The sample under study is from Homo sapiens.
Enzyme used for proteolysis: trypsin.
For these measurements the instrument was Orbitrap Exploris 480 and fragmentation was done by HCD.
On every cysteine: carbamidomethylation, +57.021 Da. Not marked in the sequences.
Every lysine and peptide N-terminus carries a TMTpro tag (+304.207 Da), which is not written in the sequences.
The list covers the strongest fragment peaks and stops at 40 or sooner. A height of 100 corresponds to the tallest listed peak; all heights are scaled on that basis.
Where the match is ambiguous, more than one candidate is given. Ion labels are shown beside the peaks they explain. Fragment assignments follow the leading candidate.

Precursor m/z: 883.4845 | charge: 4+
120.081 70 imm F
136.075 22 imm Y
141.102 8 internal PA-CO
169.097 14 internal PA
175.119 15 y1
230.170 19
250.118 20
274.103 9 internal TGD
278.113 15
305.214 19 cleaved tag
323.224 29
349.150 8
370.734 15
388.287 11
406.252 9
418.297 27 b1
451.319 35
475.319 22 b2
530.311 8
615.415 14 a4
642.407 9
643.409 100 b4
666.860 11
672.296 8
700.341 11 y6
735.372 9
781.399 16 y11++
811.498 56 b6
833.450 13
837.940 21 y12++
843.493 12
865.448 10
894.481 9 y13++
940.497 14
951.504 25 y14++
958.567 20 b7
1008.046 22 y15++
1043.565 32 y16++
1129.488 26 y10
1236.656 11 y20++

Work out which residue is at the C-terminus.
R, that is, arginine.

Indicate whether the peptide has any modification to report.
Nope.

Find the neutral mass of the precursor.
It is 3529.909 Da, since (m/z − 1.00728) × 4 gives that value.

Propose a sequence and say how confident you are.
IGPAPAFTGDTIALNIIKGNEEGYFGTR (confidence 0.99)

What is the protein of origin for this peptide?
Fibulin-2 (FBLN2, P98095), residues 1106 to 1133.